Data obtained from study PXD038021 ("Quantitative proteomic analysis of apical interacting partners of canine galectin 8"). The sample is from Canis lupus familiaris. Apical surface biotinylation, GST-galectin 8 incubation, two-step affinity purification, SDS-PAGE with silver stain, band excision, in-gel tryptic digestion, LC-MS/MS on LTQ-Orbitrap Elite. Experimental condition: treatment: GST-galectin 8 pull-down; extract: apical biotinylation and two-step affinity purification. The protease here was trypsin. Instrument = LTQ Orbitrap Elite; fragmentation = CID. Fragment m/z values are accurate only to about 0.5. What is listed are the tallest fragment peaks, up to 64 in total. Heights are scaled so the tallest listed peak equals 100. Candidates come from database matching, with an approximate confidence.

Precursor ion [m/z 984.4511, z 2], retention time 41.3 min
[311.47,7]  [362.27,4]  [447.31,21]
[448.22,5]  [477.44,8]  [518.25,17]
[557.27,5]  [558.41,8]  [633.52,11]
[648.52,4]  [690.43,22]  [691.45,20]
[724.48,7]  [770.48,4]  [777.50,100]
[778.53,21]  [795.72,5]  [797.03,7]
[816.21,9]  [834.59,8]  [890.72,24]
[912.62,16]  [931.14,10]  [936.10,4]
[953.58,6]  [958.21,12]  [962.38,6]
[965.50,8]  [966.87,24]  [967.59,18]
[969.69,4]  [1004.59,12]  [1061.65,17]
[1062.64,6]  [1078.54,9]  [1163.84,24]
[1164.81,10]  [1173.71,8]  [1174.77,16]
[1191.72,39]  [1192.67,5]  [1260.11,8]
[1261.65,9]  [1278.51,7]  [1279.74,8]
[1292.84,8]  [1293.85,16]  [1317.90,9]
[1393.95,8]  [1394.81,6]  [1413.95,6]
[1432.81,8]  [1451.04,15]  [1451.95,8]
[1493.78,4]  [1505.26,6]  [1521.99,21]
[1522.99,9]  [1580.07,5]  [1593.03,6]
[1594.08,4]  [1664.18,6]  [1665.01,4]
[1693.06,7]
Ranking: {"SC[Carbamidomethyl]GKSEEYHILC[Carbamidomethyl]DITR": "90%"}
Theoretical neutral mass: 1966.8877 Da; Precursor mass error: -0.0 ppm; Explained intensity: 31%; Bonds covered: 4 of 15; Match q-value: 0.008
Assigned peaks: 777.50 (y6); 890.72 (y7); 1078.54 (b9); 1191.72 (b10); 1580.07 (b13); 1693.06 (b14); 1061.65 (b9-NH3); 1174.77 (b10-NH3); 1173.71 (b10-H2O or y9-NH3); 1062.64 (b9-NH3 isotope); 1192.67 (b10 isotope)